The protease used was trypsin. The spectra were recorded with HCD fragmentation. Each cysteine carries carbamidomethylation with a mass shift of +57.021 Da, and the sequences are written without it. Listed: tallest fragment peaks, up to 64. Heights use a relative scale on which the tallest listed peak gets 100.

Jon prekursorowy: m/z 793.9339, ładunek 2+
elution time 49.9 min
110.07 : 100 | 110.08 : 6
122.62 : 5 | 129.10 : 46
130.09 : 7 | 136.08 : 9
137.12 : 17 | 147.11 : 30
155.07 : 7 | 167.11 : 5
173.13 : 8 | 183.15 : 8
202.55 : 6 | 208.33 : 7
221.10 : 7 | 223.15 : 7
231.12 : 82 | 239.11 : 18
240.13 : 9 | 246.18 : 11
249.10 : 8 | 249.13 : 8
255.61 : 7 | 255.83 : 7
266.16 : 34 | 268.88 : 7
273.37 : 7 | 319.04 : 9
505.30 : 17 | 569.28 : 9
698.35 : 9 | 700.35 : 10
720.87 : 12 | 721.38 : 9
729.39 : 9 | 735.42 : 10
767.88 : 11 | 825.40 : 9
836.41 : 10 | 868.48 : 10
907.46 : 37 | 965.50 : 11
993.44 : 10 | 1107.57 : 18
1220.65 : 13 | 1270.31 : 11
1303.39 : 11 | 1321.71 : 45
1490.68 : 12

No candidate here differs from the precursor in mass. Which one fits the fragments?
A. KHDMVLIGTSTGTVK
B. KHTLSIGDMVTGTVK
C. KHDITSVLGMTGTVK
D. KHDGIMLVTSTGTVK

B, peptide KHTLSIGDMVTGTVK.

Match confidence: 99%
Fragment annotation: 110.07 -> immonium H, 129.10 -> y(1)-H2O+, 130.09 -> y(1)-NH3+, 147.11 -> y(1)+, 221.10 -> internal HT-H2O, 239.11 -> internal HT, 246.18 -> y(2)+, 249.13 -> b(2)-NH3+, 266.16 -> b(2)+, 505.30 -> y(5)+, 720.87 -> b(14)++, 721.38 -> y(14)-NH3++, 907.46 -> y(9)+, 965.50 -> b(9)-H2O+, 1107.57 -> y(11)+, 1220.65 -> y(12)+, 1321.71 -> y(13)+